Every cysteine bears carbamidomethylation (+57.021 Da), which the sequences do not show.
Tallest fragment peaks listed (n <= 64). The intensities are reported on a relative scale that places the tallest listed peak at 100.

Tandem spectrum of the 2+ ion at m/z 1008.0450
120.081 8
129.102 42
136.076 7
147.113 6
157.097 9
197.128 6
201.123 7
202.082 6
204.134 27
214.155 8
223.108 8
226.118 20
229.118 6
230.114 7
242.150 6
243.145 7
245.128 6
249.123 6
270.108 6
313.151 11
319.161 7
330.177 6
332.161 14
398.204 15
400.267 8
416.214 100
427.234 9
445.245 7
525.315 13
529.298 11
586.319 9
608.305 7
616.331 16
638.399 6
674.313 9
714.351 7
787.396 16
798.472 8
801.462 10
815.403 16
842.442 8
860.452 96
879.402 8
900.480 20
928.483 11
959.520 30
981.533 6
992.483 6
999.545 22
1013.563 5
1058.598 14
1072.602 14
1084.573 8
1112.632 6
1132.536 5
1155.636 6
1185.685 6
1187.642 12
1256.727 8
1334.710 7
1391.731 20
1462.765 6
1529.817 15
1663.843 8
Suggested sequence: [Acetyl]-ISN[Deamidated]KGSEALIVPFSLPDGK
Assignment confidence: about even
Could also be: [Acetyl]-ISNKGSEALIVPFSLPDGK isolated at M+1, about even
Peak labels (first sequence):
* 147.113 = y1 +K
* 204.134 = y2 +G
* 319.161 = y3 +D
* 416.214 = y4 +P
* 529.298 = y5 +L
* 616.331 = y6 +S
* 860.452 = y8 +PF
* 959.520 = y9 +V
* 1072.602 = y10 +I
* 1185.685 = y11 +L
* 1256.727 = y12 +A
* 1529.817 = y15 +GSE
* 1155.636 = b11
* 129.102 = y1-H2O
* 398.204 = y4-H2O
* 842.442 = y8-H2O
* 197.128 = internal VP
* 201.123 = internal SL
* 245.128 = internal PF
* 270.108 = internal PDG
* 332.161 = internal PFS
* 445.245 = internal PFSL
* 120.081 = F immonium

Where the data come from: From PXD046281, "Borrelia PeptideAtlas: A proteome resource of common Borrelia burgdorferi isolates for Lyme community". The sample analysed here came from Borreliella burgdorferi. Conditions of this sample: run type: fraction series; strain: B31-5A4; extract: total proteome, high pH reversed-phase fractionation; fraction: fraction 8.